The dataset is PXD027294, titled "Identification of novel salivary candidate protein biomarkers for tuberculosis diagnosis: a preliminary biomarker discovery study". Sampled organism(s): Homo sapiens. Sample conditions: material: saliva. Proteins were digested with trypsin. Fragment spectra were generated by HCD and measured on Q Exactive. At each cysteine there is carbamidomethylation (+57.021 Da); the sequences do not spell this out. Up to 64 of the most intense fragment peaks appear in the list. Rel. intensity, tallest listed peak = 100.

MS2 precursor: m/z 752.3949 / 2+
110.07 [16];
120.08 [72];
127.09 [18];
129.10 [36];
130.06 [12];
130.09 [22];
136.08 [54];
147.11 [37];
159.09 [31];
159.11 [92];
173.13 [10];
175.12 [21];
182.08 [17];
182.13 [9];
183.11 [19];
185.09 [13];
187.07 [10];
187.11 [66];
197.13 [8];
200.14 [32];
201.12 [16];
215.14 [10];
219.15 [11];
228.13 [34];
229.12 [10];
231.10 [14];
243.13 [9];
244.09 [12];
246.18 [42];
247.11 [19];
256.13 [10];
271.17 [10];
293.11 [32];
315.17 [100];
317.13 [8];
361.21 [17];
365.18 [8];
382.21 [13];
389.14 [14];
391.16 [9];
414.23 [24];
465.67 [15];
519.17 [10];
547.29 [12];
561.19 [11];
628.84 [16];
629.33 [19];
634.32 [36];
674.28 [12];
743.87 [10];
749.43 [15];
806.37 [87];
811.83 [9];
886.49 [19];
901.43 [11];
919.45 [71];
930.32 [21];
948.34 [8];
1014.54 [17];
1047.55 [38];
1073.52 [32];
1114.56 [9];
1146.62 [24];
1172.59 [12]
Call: SVQVK(carb)LGDSWDVK (fairly confident)
Formula: C66H106N18O22 | Calculated monoisotopic mass: 1502.7729 Da | Error: +1.6 ppm | Bonds covered: 10 of 12 | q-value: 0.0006 | Protein match: Pancreatic adenocarcinoma up-regulated factor (ZG16B, Q96DA0) | Protein positions: 52-64 | Species: Homo sapiens | Observed mass: 1502.775 Da
Labelled peaks:
* 129.10 = y1-H2O
* 130.09 = y1-NH3
* 147.11 = y1
* 159.09 = Imm-W
* 159.11 = a2
* 187.11 = b2
* 200.14 = int VQ-CO
* 228.13 = int VQ
* 246.18 = y2
* 271.17 = int VK(carb)
* 315.17 = b3
* 361.21 = y3
* 389.14 = int DSW
* 414.23 = b4
* 547.29 = y4
* 634.32 = y5
* 743.87 = precursor-NH3²⁺
* 806.37 = y7
* 901.43 = y8-H2O
* 919.45 = y8
* 1073.52 = y9-NH3
* 1172.59 = y10-NH3